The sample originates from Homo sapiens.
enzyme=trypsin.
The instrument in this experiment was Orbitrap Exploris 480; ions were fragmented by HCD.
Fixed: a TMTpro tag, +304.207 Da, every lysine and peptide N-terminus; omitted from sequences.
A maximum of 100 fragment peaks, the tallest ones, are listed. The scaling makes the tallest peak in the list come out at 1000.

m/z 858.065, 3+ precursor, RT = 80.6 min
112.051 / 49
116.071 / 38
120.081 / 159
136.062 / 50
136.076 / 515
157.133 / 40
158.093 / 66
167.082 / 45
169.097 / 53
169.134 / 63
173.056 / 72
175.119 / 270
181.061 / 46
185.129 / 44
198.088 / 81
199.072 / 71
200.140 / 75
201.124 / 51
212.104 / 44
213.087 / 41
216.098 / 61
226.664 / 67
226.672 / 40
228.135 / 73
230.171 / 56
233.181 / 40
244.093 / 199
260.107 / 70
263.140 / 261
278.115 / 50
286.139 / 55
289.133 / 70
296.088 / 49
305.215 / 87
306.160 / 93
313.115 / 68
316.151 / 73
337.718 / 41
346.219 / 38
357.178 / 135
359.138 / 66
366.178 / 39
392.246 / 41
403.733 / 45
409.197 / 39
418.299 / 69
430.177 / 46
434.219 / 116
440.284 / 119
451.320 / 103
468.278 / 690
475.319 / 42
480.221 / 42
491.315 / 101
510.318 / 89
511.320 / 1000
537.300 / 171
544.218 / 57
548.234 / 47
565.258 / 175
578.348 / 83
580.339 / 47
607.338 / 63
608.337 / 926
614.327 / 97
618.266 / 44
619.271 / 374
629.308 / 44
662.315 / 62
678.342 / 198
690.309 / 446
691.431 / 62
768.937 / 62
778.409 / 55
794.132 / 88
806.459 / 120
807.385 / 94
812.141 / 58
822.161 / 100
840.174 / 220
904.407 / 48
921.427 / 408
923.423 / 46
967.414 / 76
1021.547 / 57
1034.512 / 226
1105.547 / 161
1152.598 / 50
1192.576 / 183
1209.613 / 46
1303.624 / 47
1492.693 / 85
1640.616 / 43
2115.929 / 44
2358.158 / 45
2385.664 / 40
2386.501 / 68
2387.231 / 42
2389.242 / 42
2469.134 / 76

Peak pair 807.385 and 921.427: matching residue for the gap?
gap=114.042; residue=asparagine (N); residue mass=114.043

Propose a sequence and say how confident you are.
YC(triox)AYNIGDQSAINELMQMR
Reliability: 90%

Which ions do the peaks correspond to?
136.076 imm. Y; 158.093 y1-NH3; 175.119 y1; 286.139 int. IGD; 289.133 y2-NH3; 305.215 tag ion; 306.160 y2; 357.178 int. INE; 434.219 y3; 440.284 a1; 468.278 b1; 548.234 y4-NH3; 565.258 y4; 619.271 b2; 662.315 a3; 678.342 y5; 690.309 b3; 807.385 y6; 904.407 y7-NH3; 921.427 y7; 967.414 b5; 1034.512 y8; 1105.547 y9; 1192.576 y10; 1303.624 y11-NH3; 1492.693 y13

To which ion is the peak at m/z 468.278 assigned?
m/z 468.278 is labelled b1, which refers to the first residue (Y), charge 1+.

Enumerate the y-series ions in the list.
y1, y2, y3, y4, y5, y6, y7, y8, y9, y10 and y13.